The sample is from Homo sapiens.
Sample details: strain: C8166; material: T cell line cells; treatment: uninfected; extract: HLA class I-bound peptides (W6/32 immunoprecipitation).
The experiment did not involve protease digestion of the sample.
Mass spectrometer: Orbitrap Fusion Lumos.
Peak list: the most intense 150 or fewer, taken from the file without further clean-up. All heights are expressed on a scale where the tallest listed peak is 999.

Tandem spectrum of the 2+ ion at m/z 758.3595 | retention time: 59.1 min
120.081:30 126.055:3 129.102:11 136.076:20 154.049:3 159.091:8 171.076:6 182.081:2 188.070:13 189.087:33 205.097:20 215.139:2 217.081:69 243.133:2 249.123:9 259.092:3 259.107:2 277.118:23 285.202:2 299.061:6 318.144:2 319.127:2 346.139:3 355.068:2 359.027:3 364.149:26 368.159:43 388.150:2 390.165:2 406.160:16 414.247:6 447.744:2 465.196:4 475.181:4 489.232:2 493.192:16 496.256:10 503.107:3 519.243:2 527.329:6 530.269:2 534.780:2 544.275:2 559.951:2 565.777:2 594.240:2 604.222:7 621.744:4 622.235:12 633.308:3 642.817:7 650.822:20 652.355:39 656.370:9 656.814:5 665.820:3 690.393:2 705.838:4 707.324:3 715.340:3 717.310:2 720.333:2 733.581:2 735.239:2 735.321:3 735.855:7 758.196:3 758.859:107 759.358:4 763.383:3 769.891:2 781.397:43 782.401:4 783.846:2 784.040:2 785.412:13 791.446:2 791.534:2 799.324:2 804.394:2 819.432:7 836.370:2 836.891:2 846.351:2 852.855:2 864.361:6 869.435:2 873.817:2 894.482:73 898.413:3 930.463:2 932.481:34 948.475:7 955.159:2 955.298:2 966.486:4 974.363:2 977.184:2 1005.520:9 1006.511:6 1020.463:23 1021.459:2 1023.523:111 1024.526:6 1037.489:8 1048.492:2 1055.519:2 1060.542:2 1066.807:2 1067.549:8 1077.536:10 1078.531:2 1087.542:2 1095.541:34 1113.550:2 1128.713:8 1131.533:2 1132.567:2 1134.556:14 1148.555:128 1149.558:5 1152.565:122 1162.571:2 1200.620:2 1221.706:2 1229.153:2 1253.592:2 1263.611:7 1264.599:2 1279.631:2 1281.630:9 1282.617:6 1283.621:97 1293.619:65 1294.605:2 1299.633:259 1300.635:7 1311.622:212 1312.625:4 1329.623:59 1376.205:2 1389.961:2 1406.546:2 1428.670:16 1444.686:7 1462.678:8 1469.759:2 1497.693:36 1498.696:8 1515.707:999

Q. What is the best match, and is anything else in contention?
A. SEFEELERKYW - 99%

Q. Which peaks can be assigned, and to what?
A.
1515.707: precursor
1299.633: y(9)
1311.622: b(10)
1148.555: b(9)
1152.565: y(8)
1023.523: y(7)
1283.621: a(10)
894.482: y(6)
217.081: b(2)
1293.619: b(10)-H2O
781.397: y(5)
368.159: y(2)
652.355: y(4)
189.087: a(2)
120.081: immonium F
364.149: b(3)
1020.463: b(8)
277.118: int(EF)
205.097: y(1)
136.076: immonium Y
493.192: b(4)
406.160: int(EFE)
1428.670: y(10)
1134.556: y(8)-H2O
622.235: b(5)
496.256: y(3)
1281.630: y(9)-H2O
1005.520: y(7)-H2O
249.123: int(EF-CO)
159.091: immonium W
1300.635: y(9) isotope
604.222: b(5)-H2O
1282.617: y(9)-NH3
414.247: int(ERK)
864.361: b(7)
527.329: int(LERK)
1024.526: y(7) isotope
1149.558: b(9) isotope
705.838: y(10)-H2O 2+
782.401: y(5) isotope
475.181: b(4)-H2O
465.196: a(4)
1312.625: b(10) isotope
735.321: b(6)
259.092: int(EE)
707.324: a(6)
763.383: y(5)-H2O
346.139: b(3)-H2O
519.243: int(FEEL)
1021.459: b(8) isotope
594.240: a(5)
215.139: int(EL-CO)
285.202: int(RK)
1131.533: b(9)-NH3
243.133: int(EL)
836.370: a(7)
846.351: b(7)-H2O
717.310: b(6)-H2O
259.107: int(EF-H2O)
447.744: y(6) 2+
388.150: int(EFE-H2O)
565.777: b(9)-H2O 2+

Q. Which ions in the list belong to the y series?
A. y1, y2, y3, y4, y5, y6, y7, y8, y9 and y10.

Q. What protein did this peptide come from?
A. Lysine-specific demethylase 4A (KDM4A, O75164), residues 112 to 122.

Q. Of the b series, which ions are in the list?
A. b2, b3, b4, b5, b6, b7, b8, b9 and b10.

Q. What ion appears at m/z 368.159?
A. The ion y(2) gives the peak at m/z 368.159; it corresponds to the last 2 residues (YW), charge 1+.